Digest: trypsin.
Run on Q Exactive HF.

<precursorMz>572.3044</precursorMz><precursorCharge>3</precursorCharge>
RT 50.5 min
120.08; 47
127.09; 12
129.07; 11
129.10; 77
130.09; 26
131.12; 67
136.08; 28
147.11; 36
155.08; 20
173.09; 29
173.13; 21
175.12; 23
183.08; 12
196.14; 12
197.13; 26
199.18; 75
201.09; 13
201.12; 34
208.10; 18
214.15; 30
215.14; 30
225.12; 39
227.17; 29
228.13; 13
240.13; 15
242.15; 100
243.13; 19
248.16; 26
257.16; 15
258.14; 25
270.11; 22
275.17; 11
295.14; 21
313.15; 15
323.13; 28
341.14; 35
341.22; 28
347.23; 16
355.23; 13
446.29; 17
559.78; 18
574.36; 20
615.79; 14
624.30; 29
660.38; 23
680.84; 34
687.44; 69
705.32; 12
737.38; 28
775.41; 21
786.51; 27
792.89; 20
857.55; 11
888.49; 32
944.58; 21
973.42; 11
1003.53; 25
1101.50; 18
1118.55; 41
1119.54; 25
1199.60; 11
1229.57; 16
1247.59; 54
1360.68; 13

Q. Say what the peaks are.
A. 147.11 -> y1; 275.17 -> y2; 660.38 -> y5; 775.41 -> y6; 888.49 -> y7; 1003.53 -> y8; 1118.55 -> y9; 559.78 -> y9²⁺; 1247.59 -> y10; 624.30 -> y10²⁺; 1360.68 -> y11; 680.84 -> y11²⁺; 737.38 -> y12²⁺; 242.15 -> b2; 355.23 -> b3; 129.10 -> y1-H2O; 130.09 -> y1-NH3; 257.16 -> y2-H2O; 258.14 -> y2-NH3; 1229.57 -> y10-H2O; 792.89 -> y13-NH3²⁺; 225.12 -> b2-NH3; 214.15 -> a2

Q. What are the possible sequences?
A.
- IQLLEDDLDRTQQK [confident]
Looks chimeric with: EASAVLQVVTK, charge 2, m/z 572.83; its peaks: 201.09 -> b2; 248.16 -> y2; 347.23 -> y3; 446.29 -> y4; 574.36 -> y5; 687.44 -> y6; 786.51 -> y7; 857.55 -> y8; 944.58 -> y9